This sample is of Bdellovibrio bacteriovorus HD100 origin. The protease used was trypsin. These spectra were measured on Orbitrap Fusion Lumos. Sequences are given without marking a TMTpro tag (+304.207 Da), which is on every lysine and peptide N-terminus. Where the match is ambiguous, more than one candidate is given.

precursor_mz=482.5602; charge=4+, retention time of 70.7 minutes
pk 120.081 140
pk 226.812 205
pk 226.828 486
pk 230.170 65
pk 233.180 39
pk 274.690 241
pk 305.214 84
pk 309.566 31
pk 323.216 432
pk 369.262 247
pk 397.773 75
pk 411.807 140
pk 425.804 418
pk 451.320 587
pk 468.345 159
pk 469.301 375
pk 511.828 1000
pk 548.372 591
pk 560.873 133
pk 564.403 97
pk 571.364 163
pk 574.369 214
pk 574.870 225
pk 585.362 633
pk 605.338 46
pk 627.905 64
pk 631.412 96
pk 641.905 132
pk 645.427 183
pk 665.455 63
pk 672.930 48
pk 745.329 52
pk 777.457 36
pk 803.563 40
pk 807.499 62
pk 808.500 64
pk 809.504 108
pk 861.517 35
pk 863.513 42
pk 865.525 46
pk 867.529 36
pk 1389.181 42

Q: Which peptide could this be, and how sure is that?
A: KGLDFIPPK (confidence 0.99)

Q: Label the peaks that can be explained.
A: 120.08 Imm-F; 274.69 y2++; 305.21 intact tag; 323.22 y3++; 369.26 b1++; 397.77 b2++; 451.32 y1; 511.83 b4++; 548.37 y2; 585.36 b5++; 641.91 b6++; 645.43 y3

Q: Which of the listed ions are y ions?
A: y1, y2 and y3.

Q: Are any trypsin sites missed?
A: Missed cleavages: 1; C-terminal to K1.

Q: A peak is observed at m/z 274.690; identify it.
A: You are looking at y2++ at m/z 274.690, which corresponds to the last 2 residues (PK), charge 2+.